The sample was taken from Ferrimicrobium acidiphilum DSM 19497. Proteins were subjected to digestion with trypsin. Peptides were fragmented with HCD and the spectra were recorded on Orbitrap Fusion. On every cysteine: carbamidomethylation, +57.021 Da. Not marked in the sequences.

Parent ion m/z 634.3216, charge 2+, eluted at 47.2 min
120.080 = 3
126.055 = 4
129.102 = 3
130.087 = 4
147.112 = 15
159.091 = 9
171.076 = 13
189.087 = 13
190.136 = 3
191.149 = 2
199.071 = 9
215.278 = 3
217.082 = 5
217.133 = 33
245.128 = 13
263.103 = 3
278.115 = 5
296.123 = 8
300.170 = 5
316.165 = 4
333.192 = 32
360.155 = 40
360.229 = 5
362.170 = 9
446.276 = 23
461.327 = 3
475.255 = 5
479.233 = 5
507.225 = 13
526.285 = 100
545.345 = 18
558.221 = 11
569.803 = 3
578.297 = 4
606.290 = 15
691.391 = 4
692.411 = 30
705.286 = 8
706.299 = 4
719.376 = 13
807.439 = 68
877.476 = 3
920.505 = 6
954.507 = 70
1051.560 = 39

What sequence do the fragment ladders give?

Converting the precursor at m/z 634.3216 (2+) to neutral mass gives 1266.629 Da.

Beginning at water plus a proton (19.018), read the y ions from the C-terminus:
y1 147.112: +128.094 = K
y2 333.192: +186.080 = W
y3 446.276: +113.084 = L/I
y4 545.345: +99.069 = V
y5 692.411: +147.066 = F
y6 807.439: +115.028 = D
y7 954.507: +147.068 = F
y8 1051.560: +97.053 = P
The gap from the last y ion to the whole peptide (MH+) is 216.08, which corresponds to a gap that could be D + T, or E + S

These steps get as far as [216.08 Da]PFDFVLWK, leaving the gaps open. L is written for L/I.

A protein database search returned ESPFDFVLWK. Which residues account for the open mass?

Gap 216.08 -> ES (216.075)
Its calculated mass is 1266.628 Da, and the precursor gives 1266.629.

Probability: 99%
Assigned peaks: y1 147.112, y2 333.192, y3 446.276, y4 545.345, y5 692.411, y6 807.439, y7 954.507, y8 1051.560, y8++ 526.285, y9++ 569.803, b2 217.082, y1-H2O 129.102, y1-NH3 130.087, y2-NH3 316.165, b2-H2O 199.071, b3-H2O 296.123, b5-H2O 558.221, b6-H2O 705.286, a2 189.087, int PF-CO 217.133, int PF 245.128, int FD 263.103, int LW 300.170, int PFD 360.155, int FVL 360.229, int DFV 362.170, int DFVL 475.255, int PFDF 507.225, int PFDFV 606.290, int PFDFVL 719.376, imm F 120.080, imm W 159.091